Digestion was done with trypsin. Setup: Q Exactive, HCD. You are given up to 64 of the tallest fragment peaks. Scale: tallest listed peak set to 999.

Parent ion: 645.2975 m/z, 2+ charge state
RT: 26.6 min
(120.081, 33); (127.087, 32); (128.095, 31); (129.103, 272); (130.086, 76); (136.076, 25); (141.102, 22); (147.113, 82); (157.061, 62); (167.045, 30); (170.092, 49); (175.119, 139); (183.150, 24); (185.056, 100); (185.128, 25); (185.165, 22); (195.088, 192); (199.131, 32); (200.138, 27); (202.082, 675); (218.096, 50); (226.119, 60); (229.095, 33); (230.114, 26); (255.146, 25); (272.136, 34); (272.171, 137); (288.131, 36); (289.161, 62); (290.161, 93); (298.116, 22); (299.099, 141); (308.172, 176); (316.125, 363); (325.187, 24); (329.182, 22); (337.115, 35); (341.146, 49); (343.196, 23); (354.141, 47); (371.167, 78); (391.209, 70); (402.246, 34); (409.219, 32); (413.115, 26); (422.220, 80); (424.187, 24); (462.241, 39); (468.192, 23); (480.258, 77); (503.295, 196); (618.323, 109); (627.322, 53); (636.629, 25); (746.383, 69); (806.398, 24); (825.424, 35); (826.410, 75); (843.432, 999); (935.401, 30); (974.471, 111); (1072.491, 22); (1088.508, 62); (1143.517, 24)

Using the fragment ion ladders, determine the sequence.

Precursor neutral mass is 1288.580 Da (m/z 645.2975, charge state 2+).

With water plus a proton (19.018) as the starting point, the y ladder from the C-terminus reads:
y1 175.119: +156.101 = R
y2 289.161: +114.042 = N
y3 402.246: +113.085 = L/I
y4 503.295: +101.049 = T
y5 618.323: +115.028 = D
y6 746.383: +128.060 = Q
y7 843.432: +97.049 = P
y8 974.471: +131.039 = M
y9 1088.508: +114.037 = N
From the last y ion to the whole peptide (MH+): 201.08 = maybe N + S; order not shown

Starting from a proton (1.007), the b series reads from the N-terminus:
b2 202.082: +201.075 = maybe N + S; order not shown
b3 316.125: +114.043 = N

That gives <201.075>NMPQDTLNR; these steps do not settle the rest. L stands for leucine or isoleucine, which have the same mass.

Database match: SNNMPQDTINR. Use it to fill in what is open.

SN weighs 201.075, for the gap of 201.075.
Total: 1288.583 Da calculated, 1288.580 Da from the precursor.

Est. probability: 0.99
Marked peaks: 175.12: y(1); 185.06: b(2)-NH3; 202.08: b(2); 226.12: internal-PQ; 229.10: internal-NN; 272.14: y(2)-NH3; 288.13: a(3); 289.16: y(2); 298.12: b(3)-H2O; 299.10: b(3)-NH3; 316.13: b(3); 329.18: internal-TIN; 341.15: internal-PQD; 402.25: y(3); 422.22: y(7)++; 503.30: y(4); 618.32: y(5); 746.38: y(6); 825.42: y(7)-H2O; 826.41: y(7)-NH3; 843.43: y(7); 974.47: y(8); 1088.51: y(9)